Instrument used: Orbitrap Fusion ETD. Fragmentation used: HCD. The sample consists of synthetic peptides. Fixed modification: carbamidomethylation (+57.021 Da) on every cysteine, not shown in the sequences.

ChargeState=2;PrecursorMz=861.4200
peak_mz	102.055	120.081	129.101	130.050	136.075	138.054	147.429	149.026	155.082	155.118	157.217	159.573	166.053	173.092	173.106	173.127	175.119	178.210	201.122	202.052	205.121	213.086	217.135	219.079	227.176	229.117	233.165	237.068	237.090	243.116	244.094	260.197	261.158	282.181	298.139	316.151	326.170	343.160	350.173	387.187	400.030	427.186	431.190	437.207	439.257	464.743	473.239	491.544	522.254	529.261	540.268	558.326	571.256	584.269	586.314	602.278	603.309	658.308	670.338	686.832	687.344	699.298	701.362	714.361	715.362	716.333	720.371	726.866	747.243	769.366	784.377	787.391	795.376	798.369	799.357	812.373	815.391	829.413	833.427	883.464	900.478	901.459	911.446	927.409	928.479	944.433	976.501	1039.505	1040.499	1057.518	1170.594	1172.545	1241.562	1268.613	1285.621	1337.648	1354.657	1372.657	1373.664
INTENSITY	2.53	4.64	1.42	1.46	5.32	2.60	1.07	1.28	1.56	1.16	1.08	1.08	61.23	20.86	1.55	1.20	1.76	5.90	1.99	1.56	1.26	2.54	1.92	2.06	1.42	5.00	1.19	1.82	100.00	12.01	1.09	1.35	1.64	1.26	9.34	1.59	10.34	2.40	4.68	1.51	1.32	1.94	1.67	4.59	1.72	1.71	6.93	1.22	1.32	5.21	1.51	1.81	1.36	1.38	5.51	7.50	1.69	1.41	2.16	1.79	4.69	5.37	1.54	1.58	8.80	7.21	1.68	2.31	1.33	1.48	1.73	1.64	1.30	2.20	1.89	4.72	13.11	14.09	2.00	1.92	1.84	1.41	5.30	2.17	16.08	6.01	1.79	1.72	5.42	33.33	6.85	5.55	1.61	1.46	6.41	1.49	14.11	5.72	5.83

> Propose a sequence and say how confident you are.
IPDLFENVELDSIAM[Oxidation] (firm, 99%)

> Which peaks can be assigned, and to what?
[(102.06, "immonium E"), (120.08, "immonium F"), (166.05, "y1"), (173.09, "y2-CH4SO"), (173.13, "SI-CO internal"), (201.12, "SI internal"), (213.09, "PD internal"), (219.08, "y2-H2O"), (229.12, "DL internal"), (233.17, "LF-CO internal"), (237.09, "y2"), (244.09, "EN internal"), (261.16, "LF internal"), (298.14, "LDS-H2O internal"), (316.15, "LDS internal"), (326.17, "b3"), (343.16, "ENV internal"), (350.17, "y3"), (387.19, "DSIA internal"), (437.21, "y4"), (439.26, "b4"), (473.24, "PDLF internal"), (558.33, "a5"), (586.31, "b5"), (602.28, "PDLFE internal"), (715.36, "b6"), (716.33, "PDLFEN internal"), (812.37, "b7-NH3"), (829.41, "b7"), (900.48, "a8"), (911.45, "b8-NH3"), (928.48, "b8"), (1039.51, "b9-H2O"), (1040.50, "b9-NH3"), (1057.52, "b9"), (1170.59, "b10"), (1268.61, "b11-NH3"), (1285.62, "b11"), (1354.66, "b12-H2O"), (1372.66, "b12"), (1373.66, "b12 isotope")]

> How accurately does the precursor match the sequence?
The expected m/z is 861.4188, making the error +1.4 ppm.

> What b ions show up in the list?
b3, b4, b5, b6, b7, b8, b9, b10, b11 and b12.